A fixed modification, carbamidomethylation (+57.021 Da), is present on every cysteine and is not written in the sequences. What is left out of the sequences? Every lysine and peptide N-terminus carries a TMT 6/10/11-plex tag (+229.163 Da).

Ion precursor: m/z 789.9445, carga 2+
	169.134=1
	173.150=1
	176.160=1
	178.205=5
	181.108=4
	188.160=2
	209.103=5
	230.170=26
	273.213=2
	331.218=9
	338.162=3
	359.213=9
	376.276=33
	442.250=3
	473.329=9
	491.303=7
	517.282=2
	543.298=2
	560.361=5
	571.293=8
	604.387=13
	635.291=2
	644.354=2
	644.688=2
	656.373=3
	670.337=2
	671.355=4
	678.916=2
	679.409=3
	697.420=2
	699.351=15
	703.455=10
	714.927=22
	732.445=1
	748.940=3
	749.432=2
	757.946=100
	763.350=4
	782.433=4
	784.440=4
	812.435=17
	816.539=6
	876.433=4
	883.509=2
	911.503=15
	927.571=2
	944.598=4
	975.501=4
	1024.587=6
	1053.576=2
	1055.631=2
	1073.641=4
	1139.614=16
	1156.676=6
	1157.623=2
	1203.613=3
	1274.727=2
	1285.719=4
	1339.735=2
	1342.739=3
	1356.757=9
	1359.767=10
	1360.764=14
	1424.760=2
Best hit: EM[Oxidation]EQLVLDK (99%)
Calculated mass: 1577.8740 Da
Precursor mass error: +0.3 ppm
Backbone bonds with an ion: 8 of 8
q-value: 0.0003
Species: Mus musculus
Order not fixed by the main ion series: none
Assignments:
	169.134=1 n/a
	173.150=1 n/a
	176.160=1 n/a
	178.205=5 n/a
	181.108=4 n/a
	188.160=2 n/a
	209.103=5 n/a
	230.170=26 cleaved tag
	273.213=2 n/a
	331.218=9 a(1)
	338.162=3 n/a
	359.213=9 b(1)
	376.276=33 y(1)
	442.250=3 b(2)-CH4SO
	473.329=9 n/a
	491.303=7 y(2)
	517.282=2 n/a
	543.298=2 n/a
	560.361=5 n/a
	571.293=8 b(3)-CH4SO
	604.387=13 y(3)
	635.291=2 b(3)
	644.354=2 n/a
	644.688=2 n/a
	656.373=3 n/a
	670.337=2 n/a
	671.355=4 n/a
	678.916=2 n/a
	679.409=3 n/a
	697.420=2 n/a
	699.351=15 b(4)-CH4SO
	703.455=10 y(4)
	714.927=22 n/a
	732.445=1 n/a
	748.940=3 n/a
	749.432=2 n/a
	757.946=100 p-CH4SO²⁺
	763.350=4 b(4)
	782.433=4 n/a
	784.440=4 n/a
	812.435=17 b(5)-CH4SO
	816.539=6 y(5)
	876.433=4 b(5)
	883.509=2 n/a
	911.503=15 b(6)-CH4SO
	927.571=2 y(6)-NH3
	944.598=4 y(6)
	975.501=4 b(6)
	1024.587=6 b(7)-CH4SO
	1053.576=2 n/a
	1055.631=2 y(7)-H2O
	1073.641=4 y(7)
	1139.614=16 b(8)-CH4SO
	1156.676=6 y(8)-CH4SO
	1157.623=2 n/a
	1203.613=3 b(8)
	1274.727=2 n/a
	1285.719=4 n/a
	1339.735=2 n/a
	1342.739=3 n/a
	1356.757=9 n/a
	1359.767=10 n/a
	1360.764=14 n/a
	1424.760=2 n/a

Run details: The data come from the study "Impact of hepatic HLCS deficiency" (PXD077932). Sampled organism(s): Mus musculus. Sample conditions: run type: fraction series; material: liver; genotype: Hlcs floxed; time: 24 h fasted; tmt mix: eGFP-injected control and iCre-injected Hlcs liver knockout; fraction: 18. Proteins were subjected to digestion with trypsin. Setup: Orbitrap Fusion Lumos, HCD.